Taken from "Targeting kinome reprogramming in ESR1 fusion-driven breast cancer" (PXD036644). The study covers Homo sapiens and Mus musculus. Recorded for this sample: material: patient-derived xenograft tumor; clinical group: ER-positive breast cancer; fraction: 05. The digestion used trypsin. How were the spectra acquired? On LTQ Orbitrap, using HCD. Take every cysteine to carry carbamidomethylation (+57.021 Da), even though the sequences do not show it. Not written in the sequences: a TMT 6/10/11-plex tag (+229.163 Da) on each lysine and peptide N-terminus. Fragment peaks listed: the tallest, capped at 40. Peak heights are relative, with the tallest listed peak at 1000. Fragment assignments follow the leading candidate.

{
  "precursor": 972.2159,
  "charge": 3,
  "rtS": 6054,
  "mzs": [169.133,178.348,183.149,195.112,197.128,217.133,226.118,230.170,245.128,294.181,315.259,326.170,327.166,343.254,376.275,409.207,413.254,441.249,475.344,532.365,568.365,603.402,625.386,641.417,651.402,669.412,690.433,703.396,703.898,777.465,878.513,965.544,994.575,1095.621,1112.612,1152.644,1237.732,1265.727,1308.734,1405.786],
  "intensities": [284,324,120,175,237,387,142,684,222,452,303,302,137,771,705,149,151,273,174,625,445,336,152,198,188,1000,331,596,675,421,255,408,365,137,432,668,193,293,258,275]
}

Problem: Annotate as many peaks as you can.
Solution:
376.28 → y1
475.34 → y2
532.37 → y3
603.40 → y4
690.43 → y5
777.47 → y6
878.51 → y7
965.54 → y8
1112.61 → y9
1308.73 → y11
1405.79 → y12
703.40 → y12^2
343.25 → b1
568.37 → b3
669.41 → b4
994.58 → b7
1095.62 → b8
1152.64 → b9
1265.73 → b10
651.40 → b4-H2O
315.26 → a1
641.42 → a4
1237.73 → a10
169.13 → int(PV-CO)
195.11 → int(PP)
197.13 → int(PV)
217.13 → int(PF-CO)
226.12 → int(PQ)
245.13 → int(PF)
294.18 → int(PPV)
326.17 → int(PLD)
327.17 → int(PQT)
441.25 → int(FPPV)
230.17 → tag ion
703.90 → y12^2 iso1

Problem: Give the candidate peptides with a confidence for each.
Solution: LPQTPLDTGIPFPPVFSTSSAGVK, probability 99%

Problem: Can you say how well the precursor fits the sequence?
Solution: The expected m/z is 972.2159, making the error 0.0 ppm.

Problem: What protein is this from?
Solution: Lysine-specific demethylase 3B (KDM3B, Q7LBC6, Homo sapiens), residues 1304 to 1327.

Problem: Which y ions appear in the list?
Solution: y1, y2, y3, y4, y5, y6, y7, y8, y9, y11 and y12.